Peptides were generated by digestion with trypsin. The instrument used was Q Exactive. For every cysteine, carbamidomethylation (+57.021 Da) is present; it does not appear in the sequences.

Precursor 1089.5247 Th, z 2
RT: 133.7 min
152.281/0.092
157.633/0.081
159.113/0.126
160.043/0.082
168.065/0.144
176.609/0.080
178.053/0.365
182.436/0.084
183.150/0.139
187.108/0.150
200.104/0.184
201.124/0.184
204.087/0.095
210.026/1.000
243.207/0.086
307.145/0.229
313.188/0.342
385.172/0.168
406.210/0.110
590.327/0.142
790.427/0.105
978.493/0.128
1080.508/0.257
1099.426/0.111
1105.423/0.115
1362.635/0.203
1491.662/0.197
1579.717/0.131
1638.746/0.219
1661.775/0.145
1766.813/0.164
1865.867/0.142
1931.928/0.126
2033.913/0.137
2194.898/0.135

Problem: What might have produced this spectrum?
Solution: QALVQFENEEEAAEALVCK
Confidence in the match: confident, 99%

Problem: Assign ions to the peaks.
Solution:
| m/z | ion |
|---|---|
| 200.104 | b2 |
| 307.145 | y2 |
| 313.188 | b3 |
| 406.210 | y3 |
| 590.327 | y5 |
| 790.427 | y7 |
| 1080.508 | p-H2O++ |
| 1362.635 | y12 |
| 1491.662 | y13 |
| 1638.746 | y14 |
| 1766.813 | y15 |
| 1865.867 | y16 |

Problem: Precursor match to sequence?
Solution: +1.7 ppm, based on a calculated m/z of 1089.5228.

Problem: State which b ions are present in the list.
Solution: b2 and b3.

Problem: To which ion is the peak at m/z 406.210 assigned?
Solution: Ion y3 is the peak at m/z 406.210: the last 3 residues (VCK), charge 1+.